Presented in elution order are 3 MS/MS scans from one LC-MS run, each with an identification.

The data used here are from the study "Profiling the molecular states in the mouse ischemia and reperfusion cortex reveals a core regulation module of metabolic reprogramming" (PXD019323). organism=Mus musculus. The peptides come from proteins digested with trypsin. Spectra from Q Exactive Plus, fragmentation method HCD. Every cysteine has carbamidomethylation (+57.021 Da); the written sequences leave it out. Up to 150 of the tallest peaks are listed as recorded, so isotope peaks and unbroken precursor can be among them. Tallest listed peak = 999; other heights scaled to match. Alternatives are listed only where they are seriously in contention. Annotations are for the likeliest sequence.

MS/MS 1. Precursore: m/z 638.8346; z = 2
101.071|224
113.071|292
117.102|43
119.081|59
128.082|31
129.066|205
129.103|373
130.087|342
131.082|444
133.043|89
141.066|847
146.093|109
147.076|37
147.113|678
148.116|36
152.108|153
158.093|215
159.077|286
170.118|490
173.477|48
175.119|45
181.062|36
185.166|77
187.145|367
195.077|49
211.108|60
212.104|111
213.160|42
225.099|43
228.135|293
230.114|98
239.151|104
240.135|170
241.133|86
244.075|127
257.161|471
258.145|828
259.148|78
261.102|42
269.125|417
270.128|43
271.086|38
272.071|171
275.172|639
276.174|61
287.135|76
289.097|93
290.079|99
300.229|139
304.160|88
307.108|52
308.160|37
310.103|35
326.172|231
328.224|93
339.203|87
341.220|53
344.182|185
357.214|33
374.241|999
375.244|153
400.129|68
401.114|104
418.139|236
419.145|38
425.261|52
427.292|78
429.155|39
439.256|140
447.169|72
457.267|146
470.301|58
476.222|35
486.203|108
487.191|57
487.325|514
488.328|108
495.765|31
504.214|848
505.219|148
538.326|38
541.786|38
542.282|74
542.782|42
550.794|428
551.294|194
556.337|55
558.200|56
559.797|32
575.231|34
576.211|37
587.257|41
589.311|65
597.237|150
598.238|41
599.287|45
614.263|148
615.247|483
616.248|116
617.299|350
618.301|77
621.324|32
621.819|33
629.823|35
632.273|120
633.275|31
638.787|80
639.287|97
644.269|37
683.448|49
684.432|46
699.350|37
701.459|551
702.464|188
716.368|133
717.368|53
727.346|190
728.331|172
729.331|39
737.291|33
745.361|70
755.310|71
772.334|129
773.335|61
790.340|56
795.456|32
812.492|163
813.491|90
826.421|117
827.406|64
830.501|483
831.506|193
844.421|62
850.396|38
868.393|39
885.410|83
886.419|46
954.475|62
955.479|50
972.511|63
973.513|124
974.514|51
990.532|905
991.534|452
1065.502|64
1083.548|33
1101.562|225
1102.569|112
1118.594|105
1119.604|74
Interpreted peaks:
m/z 101.071: immonium Q
m/z 129.103: y_1-H2O
m/z 130.087: y_1-NH3
m/z 131.082: a_2
m/z 133.043: immonium C(cam)
m/z 141.066: b_2-H2O
m/z 147.113: y_1
m/z 148.116: y_1 iso1
m/z 159.077: b_2
m/z 185.166: int. IV-CO
m/z 212.104: int. TQ-H2O
m/z 213.160: int. IV
m/z 228.135: int. VQ
m/z 230.114: int. TQ
m/z 257.161: y_2-H2O
m/z 258.145: y_2-NH3
m/z 259.148: y_2-NH3 iso1
m/z 261.102: int. QC-CO
m/z 269.125: b_3-H2O
m/z 270.128: b_3-H2O iso1
m/z 272.071: int. CE-H2O
m/z 275.172: y_2
m/z 276.174: y_2 iso1
m/z 287.135: b_3
m/z 289.097: int. QC
m/z 290.079: int. CE
m/z 300.229: int. K[+86.0368]I-CO
m/z 326.172: int. EK[+86.0368]-H2O
m/z 328.224: int. K[+86.0368]I
m/z 341.220: int. IVQ
m/z 344.182: int. EK[+86.0368]
m/z 357.214: y_3-NH3
m/z 374.241: y_3
m/z 375.244: y_3 iso1
m/z 400.129: int. QCE-H2O
m/z 418.139: int. QCE
m/z 419.145: int. QCE iso1
m/z 427.292: int. K[+86.0368]IV
m/z 429.155: b_4-H2O
m/z 439.256: int. EK[+86.0368]I-H2O
m/z 447.169: b_4
m/z 457.267: int. EK[+86.0368]I
m/z 470.301: y_4-NH3
m/z 486.203: int. CEK[+86.0368]-H2O
m/z 487.325: y_4
m/z 488.328: y_4 iso1
m/z 495.765: y_7^2+
m/z 504.214: int. CEK[+86.0368]
m/z 505.219: int. CEK[+86.0368] iso1
m/z 550.794: y_8-H2O^2+
m/z 551.294: y_8-H2O^2+ iso1
m/z 556.337: int. EK[+86.0368]IV
m/z 558.200: b_5-H2O
m/z 559.797: y_8^2+
m/z 576.211: b_5
m/z 617.299: int. CEK[+86.0368]I
m/z 618.301: int. CEK[+86.0368]I iso1
m/z 629.823: precursor-H2O^2+
m/z 632.273: int. QCEK[+86.0368]
m/z 633.275: int. QCEK[+86.0368] iso1
m/z 684.432: y_5-NH3
m/z 701.459: y_5
m/z 702.464: y_5 iso1
m/z 772.334: b_6-H2O
m/z 773.335: b_6-H2O iso1
m/z 790.340: b_6
m/z 812.492: y_6-H2O
m/z 813.491: y_6-H2O iso1
m/z 830.501: y_6
m/z 831.506: y_6 iso1
m/z 885.410: b_7-H2O
m/z 886.419: b_7-H2O iso1
m/z 973.513: y_7-NH3
m/z 974.514: y_7-NH3 iso1
m/z 990.532: y_7
m/z 991.534: y_7 iso1
m/z 1101.562: y_8-NH3
m/z 1102.569: y_8-NH3 iso1
m/z 1118.594: y_8
m/z 1119.604: y_8 iso1
Matches:
#1 GTQCEK[+86.0368]IVQK	probable
Chemical formula: C53H93N15O19S
Mass error: +4.2 ppm
Bond coverage: 8 of 9
Taxon: Mus musculus

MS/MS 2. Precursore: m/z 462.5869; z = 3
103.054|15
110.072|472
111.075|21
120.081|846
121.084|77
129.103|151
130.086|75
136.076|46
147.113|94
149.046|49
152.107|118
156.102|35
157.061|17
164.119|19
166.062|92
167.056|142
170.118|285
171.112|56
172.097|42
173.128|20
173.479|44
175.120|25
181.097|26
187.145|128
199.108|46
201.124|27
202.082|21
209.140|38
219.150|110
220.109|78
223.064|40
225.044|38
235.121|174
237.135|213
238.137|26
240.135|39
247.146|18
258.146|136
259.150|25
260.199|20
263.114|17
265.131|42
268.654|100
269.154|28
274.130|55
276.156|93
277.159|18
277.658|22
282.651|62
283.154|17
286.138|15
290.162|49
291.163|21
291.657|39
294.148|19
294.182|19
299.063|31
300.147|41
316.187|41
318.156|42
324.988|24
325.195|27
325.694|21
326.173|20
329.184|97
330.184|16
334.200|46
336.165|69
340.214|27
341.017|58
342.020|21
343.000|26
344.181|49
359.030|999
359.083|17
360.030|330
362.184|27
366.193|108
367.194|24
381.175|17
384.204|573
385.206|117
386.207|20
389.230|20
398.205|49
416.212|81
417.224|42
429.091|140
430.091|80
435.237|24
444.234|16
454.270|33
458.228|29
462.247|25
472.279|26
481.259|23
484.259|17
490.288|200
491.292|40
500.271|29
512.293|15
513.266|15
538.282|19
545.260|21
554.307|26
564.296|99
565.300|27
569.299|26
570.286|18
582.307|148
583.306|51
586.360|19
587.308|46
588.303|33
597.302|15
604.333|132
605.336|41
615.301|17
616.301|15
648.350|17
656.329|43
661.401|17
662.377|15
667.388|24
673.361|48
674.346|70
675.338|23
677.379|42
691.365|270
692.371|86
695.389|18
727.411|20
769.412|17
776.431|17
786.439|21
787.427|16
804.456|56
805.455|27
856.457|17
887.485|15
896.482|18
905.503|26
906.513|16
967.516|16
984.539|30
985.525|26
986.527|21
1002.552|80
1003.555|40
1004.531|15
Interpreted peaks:
m/z 110.072: immonium H
m/z 111.075: immonium H iso1
m/z 120.081: immonium F
m/z 121.084: immonium F iso1
m/z 129.103: y_1-H2O
m/z 130.086: y_1-NH3
m/z 147.113: y_1
m/z 171.112: int. PT-CO
m/z 173.128: int. LS-CO
m/z 181.097: int. PT-H2O
m/z 199.108: int. PT
m/z 201.124: int. LS
m/z 202.082: int. SN
m/z 219.150: a_2
m/z 235.121: int. HP
m/z 237.135: y_3-NH3^2+
m/z 247.146: b_2
m/z 258.146: y_2-H2O
m/z 259.150: y_2-H2O iso1
m/z 276.156: y_2
m/z 277.159: y_2 iso1
m/z 282.651: b_5-H2O^2+
m/z 283.154: b_5-H2O^2+ iso1
m/z 291.657: b_5^2+
m/z 316.187: int. K[+86.0368]E-CO
m/z 326.173: int. K[+86.0368]E-H2O
m/z 329.184: int. NK[+86.0368]
m/z 330.184: int. NK[+86.0368] iso1
m/z 344.181: int. K[+86.0368]E
m/z 366.193: b_3-H2O
m/z 367.194: b_3-H2O iso1
m/z 384.204: b_3
m/z 385.206: b_3 iso1
m/z 386.207: b_3 iso2
m/z 435.237: int. VHPT
m/z 458.228: int. NK[+86.0368]E
m/z 472.279: y_3-H2O
m/z 481.259: b_4
m/z 490.288: y_3
m/z 491.292: y_3 iso1
m/z 513.266: int. PTLSN
m/z 545.260: int. SNK[+86.0368]E
m/z 554.307: a_5
m/z 564.296: b_5-H2O
m/z 565.300: b_5-H2O iso1
m/z 582.307: b_5
m/z 583.306: b_5 iso1
m/z 587.308: y_4-NH3
m/z 604.333: y_4
m/z 605.336: y_4 iso1
m/z 673.361: y_5-H2O
m/z 674.346: y_5-NH3
m/z 677.379: b_6-H2O
m/z 691.365: y_5
m/z 692.371: y_5 iso1
m/z 695.389: b_6
m/z 786.439: y_6-H2O
m/z 787.427: y_6-NH3
m/z 804.456: y_6
m/z 805.455: y_6 iso1
m/z 887.485: y_7-H2O
m/z 905.503: y_7
m/z 906.513: y_7 iso1
m/z 984.539: y_8-H2O
m/z 985.525: y_8-NH3
m/z 986.527: y_8-NH3 iso1
m/z 1002.552: y_8
m/z 1003.555: y_8 iso1
Matches:
#1 FVHPTLSNK[+86.0368]EK	probable
Chemical formula: C63H100N16O19
Mass error: +2.7 ppm
Bond coverage: 9 of 10
Taxon: Mus musculus

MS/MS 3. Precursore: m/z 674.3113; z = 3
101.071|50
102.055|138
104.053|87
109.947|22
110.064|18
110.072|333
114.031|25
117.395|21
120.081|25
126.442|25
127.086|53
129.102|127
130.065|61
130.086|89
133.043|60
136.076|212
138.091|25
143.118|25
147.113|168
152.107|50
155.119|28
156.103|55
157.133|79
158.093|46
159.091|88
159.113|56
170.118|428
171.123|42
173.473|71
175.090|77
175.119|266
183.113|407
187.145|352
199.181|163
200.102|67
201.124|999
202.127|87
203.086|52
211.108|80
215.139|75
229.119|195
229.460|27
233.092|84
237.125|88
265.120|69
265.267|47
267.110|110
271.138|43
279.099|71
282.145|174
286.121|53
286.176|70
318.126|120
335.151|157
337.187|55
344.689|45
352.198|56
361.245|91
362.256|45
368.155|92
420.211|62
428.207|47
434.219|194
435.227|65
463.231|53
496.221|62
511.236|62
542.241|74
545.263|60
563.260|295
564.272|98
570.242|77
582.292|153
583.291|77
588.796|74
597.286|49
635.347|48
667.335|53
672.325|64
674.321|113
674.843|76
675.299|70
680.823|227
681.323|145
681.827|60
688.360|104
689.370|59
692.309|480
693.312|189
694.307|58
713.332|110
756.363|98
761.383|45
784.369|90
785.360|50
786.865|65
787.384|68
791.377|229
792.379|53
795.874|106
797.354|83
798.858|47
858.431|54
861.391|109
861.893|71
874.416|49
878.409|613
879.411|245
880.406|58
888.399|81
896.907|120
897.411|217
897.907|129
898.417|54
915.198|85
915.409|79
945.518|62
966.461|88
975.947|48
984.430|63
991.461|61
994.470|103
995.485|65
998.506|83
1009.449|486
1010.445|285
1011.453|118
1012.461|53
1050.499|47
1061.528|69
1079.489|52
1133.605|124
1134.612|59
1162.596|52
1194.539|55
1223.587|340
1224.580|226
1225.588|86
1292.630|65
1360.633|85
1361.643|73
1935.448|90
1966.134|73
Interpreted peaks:
m/z 102.055: a_1
m/z 104.053: immonium M
m/z 110.072: immonium H
m/z 133.043: immonium C(cam)
m/z 158.093: y_1-NH3
m/z 175.090: int. AM-CO
m/z 175.119: y_1
m/z 201.124: a_2
m/z 202.127: a_2 iso1
m/z 203.086: int. AM
m/z 211.108: b_2-H2O
m/z 229.119: b_2
m/z 267.110: int. EH
m/z 282.145: b_3-H2O
m/z 318.126: y_2-NH3
m/z 335.151: y_2
m/z 352.198: int. HK[+86.0368]
m/z 368.155: int. TEH
m/z 434.219: y_3
m/z 435.227: y_3 iso1
m/z 496.221: y_8-H2O^2+
m/z 563.260: y_4
m/z 582.292: int. TEHK[+86.0368]
m/z 583.291: int. TEHK[+86.0368] iso1
m/z 680.823: y_10^2+
m/z 681.323: y_10^2+ iso1
m/z 681.827: y_10^2+ iso2
m/z 692.309: y_5
m/z 693.312: y_5 iso1
m/z 785.360: b_13-H2O^2+
m/z 786.865: y_12-H2O^2+
m/z 791.377: y_6
m/z 792.379: y_6 iso1
m/z 795.874: y_12^2+
m/z 861.391: y_13^2+
m/z 861.893: y_13^2+ iso1
m/z 878.409: y_7
m/z 879.411: y_7 iso1
m/z 880.406: y_7 iso2
m/z 888.399: y_14-NH3^2+
m/z 896.907: y_14^2+
m/z 897.411: y_14^2+ iso1
m/z 897.907: y_14^2+ iso2
m/z 898.417: y_14^2+ iso3
m/z 994.470: b_8-H2O
m/z 1009.449: y_8
m/z 1010.445: y_8 iso1
m/z 1011.453: y_8 iso2
m/z 1012.461: y_8 iso3
m/z 1223.587: y_9
m/z 1224.580: y_9 iso1
m/z 1225.588: y_9 iso2
m/z 1360.633: y_10
m/z 1361.643: y_10 iso1
Matches:
#1 EVAMTEHK[+86.0368]MSVEEVCR	probable
Chemical formula: C82H137N23O30S3
Mass error: +2.8 ppm
Bond coverage: 13 of 15
Taxon: Mus musculus